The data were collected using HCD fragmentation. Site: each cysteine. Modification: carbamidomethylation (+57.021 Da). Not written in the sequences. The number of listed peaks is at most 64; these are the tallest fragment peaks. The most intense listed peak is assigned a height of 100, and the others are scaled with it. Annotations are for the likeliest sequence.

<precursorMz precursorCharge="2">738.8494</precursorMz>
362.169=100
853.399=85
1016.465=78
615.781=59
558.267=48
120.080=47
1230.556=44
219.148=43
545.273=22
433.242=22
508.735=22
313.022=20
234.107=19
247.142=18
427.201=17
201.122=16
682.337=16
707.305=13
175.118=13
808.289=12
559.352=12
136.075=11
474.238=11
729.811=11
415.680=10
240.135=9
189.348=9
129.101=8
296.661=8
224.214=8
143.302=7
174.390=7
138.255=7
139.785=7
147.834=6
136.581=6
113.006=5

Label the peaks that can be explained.
175.118 = y1 | 474.238 = y4 | 545.273 = y5 | 682.337 = y6 | 853.399 = y8 | 427.201 = y8^2 | 1016.465 = y9 | 508.735 = y9^2 | 558.267 = y10^2 | 1230.556 = y11 | 615.781 = y11^2 | 247.142 = b2 | 362.169 = b3 | 219.148 = a2 | 120.080 = F immonium | 136.075 = Y immonium

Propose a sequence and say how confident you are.
FVDVYNGHANGQR (high, 99%)

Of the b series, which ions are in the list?
b2 and b3.

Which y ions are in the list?
y1, y4, y5, y6, y8, y9, y10 and y11.

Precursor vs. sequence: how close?
Referenced to the computed m/z of 738.8526, the error is -4.3 ppm.

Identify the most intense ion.
The peak at m/z 362.169 is the ion b3, which here means the first 3 residues (FVD), charge 1+.